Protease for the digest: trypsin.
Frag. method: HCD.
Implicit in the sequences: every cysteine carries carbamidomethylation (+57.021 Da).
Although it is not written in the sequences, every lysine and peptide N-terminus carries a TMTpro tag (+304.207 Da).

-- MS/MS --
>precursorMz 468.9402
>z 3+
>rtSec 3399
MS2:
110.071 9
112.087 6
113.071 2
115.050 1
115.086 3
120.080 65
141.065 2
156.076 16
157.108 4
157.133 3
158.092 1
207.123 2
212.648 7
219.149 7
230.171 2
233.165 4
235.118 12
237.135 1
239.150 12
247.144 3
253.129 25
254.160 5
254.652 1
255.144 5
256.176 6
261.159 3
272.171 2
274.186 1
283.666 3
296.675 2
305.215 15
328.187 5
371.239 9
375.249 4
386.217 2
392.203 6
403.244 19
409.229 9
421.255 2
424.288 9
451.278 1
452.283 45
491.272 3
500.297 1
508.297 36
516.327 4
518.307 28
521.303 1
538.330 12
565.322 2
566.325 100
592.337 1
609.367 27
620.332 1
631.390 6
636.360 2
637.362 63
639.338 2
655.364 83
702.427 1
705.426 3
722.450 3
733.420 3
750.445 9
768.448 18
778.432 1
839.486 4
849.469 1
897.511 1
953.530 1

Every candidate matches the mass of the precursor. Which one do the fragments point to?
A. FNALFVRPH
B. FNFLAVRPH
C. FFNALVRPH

FNALFVRPH, listed as A.

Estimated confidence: almost certain, 99%
Assignments: 110.07 [Imm-H], 112.09 [Imm-R-NH3], 120.08 [Imm-F], 156.08 [y1], 219.15 [internal FV-CO], 233.17 [internal LF-CO], 235.12 [y2-H2O], 247.14 [internal FV], 253.13 [y2], 254.16 [internal RP], 254.65 [y4++], 256.18 [internal VR], 261.16 [internal LF], 305.22 [cleaved tag], 328.19 [y5++], 392.20 [y3-NH3], 403.24 [internal FVR], 409.23 [y3], 424.29 [a1], 452.28 [b1], 491.27 [y4-NH3], 500.30 [internal FVRP], 508.30 [y4], 516.33 [internal LFVR], 538.33 [a2], 566.33 [b2], 609.37 [a3], 620.33 [b3-NH3], 637.36 [b3], 655.36 [y5], 722.45 [a4], 733.42 [b4-NH3], 750.45 [b4], 768.45 [y6], 839.49 [y7], 897.51 [b5], 953.53 [y8]